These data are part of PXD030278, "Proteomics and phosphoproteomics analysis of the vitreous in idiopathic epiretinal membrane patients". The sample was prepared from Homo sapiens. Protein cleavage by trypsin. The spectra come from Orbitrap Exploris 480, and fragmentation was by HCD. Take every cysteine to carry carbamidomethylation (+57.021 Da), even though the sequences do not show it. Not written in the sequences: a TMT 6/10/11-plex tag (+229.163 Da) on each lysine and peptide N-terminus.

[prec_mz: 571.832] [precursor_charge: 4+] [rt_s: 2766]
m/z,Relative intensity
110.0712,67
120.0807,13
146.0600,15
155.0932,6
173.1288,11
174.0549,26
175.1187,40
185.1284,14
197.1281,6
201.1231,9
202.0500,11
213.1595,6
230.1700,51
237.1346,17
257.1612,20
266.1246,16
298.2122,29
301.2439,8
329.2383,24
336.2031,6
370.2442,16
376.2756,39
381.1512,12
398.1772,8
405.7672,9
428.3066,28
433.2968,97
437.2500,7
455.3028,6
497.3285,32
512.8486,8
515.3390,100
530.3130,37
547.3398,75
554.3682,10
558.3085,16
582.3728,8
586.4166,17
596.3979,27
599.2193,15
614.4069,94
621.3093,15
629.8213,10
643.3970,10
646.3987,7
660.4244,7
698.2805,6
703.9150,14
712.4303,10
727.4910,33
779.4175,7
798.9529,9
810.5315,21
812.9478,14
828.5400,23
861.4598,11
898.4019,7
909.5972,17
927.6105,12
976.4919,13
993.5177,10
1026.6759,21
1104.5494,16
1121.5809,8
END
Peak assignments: 376.28 y1 +K, 433.30 y2 +G, 547.34 y3 +N, 660.42 y4 +L, 993.52 y6 +DW(diox), 1121.58 y7 +Q, 629.82 y8^2 +H, 779.42 y11^2 +TVV, 329.24 b1 +V, 428.31 b2 +V, 515.34 b3 +S, 614.41 b4 +V, 727.49 b5 +L, 828.54 b6 +T, 927.61 b7 +V, 1026.68 b8 +V, 582.37 b9^2 +H, 646.40 b10^2 +Q, 703.92 b11^2 +D, 812.95 b12^2 +W(diox), 530.31 y3-NH3, 643.40 y4-NH3, 861.46 y5-NH3, 976.49 y6-NH3, 1104.55 y7-NH3, 621.31 y8-NH3^2, 497.33 b3-H2O, 596.40 b4-H2O, 810.53 b6-H2O, 909.60 b7-H2O, 301.24 a1, 586.42 a4, 173.13 int TV-CO, 201.12 int TV, 213.16 int VL, 237.13 int VH, 266.12 int HQ, 336.20 int VVH, 381.15 int HQD, 437.25 int TVVH, 599.22 int HQDW(diox), 110.07 immonium H, 230.17 tag ion
Plausible peptides:
1. VVSVLTVVHQDW(diox)LNGK 0.90
Modifications: dioxidation on W12; Chemical formula: C98[13C]8H172N24[15N]2O29; Calculated mass: 2283.2993 Da; Backbone bonds with an ion: 15 of 15; Source protein: Immunoglobulin heavy constant gamma 2 (IGHG2, P01859); Protein's organism: Homo sapiens; Stretches of unproven order: none